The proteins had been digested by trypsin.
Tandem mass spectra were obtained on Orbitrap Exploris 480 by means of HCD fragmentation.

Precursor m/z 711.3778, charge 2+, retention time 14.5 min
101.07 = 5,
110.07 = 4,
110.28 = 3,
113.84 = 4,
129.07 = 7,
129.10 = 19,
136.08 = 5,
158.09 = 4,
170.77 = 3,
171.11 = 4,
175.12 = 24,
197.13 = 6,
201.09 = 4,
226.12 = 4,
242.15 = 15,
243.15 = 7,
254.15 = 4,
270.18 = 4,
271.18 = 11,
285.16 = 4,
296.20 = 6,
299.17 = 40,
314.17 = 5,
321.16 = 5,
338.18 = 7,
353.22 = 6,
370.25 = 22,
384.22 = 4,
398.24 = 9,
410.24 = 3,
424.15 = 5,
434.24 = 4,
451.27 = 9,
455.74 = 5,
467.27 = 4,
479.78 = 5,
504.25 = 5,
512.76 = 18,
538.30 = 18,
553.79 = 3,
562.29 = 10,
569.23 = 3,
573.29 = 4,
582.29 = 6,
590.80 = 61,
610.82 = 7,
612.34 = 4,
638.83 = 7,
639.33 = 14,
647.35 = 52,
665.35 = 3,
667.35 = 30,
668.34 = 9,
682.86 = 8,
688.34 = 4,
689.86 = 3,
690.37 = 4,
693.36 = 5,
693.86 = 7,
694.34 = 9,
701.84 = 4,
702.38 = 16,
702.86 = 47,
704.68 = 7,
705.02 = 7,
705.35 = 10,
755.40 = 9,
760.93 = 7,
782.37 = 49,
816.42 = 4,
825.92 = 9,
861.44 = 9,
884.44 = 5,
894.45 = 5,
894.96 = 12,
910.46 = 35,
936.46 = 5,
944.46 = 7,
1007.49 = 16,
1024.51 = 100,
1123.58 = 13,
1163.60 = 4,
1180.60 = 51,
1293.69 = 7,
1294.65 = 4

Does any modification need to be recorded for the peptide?
None.

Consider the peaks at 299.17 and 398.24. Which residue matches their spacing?
A gap of 99.07 fits valine (V), residue mass 99.07.

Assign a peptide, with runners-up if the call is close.
1. GALGVNKDESLYR (prob. 99%)

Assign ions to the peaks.
175.12 y1, 338.18 y2, 451.27 y3, 538.30 y4, 667.35 y5, 782.37 y6, 910.46 y7, 455.74 y7++, 1024.51 y8, 512.76 y8++, 1123.58 y9, 562.29 y9++, 1180.60 y10, 590.80 y10++, 1293.69 y11, 647.35 y11++, 682.86 y12++, 129.07 b2, 242.15 b3, 299.17 b4, 398.24 b5, 755.40 b8, 158.09 y1-NH3, 321.16 y2-NH3, 434.24 y3-NH3, 1007.49 y8-NH3, 504.25 y8-NH3++, 582.29 y10-NH3++, 638.83 y11-NH3++, 101.07 a2, 271.18 a4, 370.25 a5, 702.86 precursor-NH3++, 171.11 internal LG, 243.15 internal NK, 270.18 internal LGV, 384.22 internal LGVN, 136.08 imm Y

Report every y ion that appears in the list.
y1, y2, y3, y4, y5, y6, y7, y8, y9, y10, y11 and y12.

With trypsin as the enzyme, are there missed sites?
n = 1; after K7.

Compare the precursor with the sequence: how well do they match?
The theoretical value, m/z 711.3728, yields a relative error of +7.0 ppm.